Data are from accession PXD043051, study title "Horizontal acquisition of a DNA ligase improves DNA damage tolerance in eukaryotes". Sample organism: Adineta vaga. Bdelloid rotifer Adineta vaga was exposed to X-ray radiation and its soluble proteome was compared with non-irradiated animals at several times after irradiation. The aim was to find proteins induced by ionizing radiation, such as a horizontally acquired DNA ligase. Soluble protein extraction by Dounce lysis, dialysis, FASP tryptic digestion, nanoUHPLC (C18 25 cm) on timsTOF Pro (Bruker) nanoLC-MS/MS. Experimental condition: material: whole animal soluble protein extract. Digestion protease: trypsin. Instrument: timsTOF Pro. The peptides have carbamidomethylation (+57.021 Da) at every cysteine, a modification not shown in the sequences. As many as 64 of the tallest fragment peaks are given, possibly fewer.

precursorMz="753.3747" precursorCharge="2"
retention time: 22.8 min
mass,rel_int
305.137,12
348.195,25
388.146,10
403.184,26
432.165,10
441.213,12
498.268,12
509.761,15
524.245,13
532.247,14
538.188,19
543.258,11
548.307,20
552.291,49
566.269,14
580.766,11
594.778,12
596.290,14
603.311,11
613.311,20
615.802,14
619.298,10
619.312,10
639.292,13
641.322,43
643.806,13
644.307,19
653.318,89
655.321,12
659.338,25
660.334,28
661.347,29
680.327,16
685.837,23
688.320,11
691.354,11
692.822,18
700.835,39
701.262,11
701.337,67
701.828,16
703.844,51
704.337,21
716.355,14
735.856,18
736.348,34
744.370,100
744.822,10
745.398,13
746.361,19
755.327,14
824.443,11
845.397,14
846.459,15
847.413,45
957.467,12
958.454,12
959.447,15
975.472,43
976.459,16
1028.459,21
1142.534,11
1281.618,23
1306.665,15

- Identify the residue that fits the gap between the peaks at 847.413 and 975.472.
  Observed difference: 128.059. Matching residue: glutamine (Q). Residue mass: 128.059.

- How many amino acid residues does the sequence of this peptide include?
  A total of 14 residues.

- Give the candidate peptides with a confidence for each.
  VTSDKQGENSLAEK
Confidence: 0.99

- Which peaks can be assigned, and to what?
  661.347: y(6)
847.413: y(8)
975.472: y(9)
552.291: y(10)(2+)
653.318: y(12)(2+)
703.844: y(13)(2+)
403.184: b(4)
659.338: b(6)
716.355: b(7)
845.397: b(8)
959.447: b(9)
615.802: b(12)(2+)
680.327: b(13)(2+)
957.467: y(9)-18
958.454: y(9)-17
644.307: y(12)-18(2+)
641.322: b(6)-18
1028.459: b(10)-18
1142.534: b(11)-17
744.370: precursor-18(2+)
388.146: int. GENS

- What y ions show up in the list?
  y6, y8, y9, y10, y12 and y13.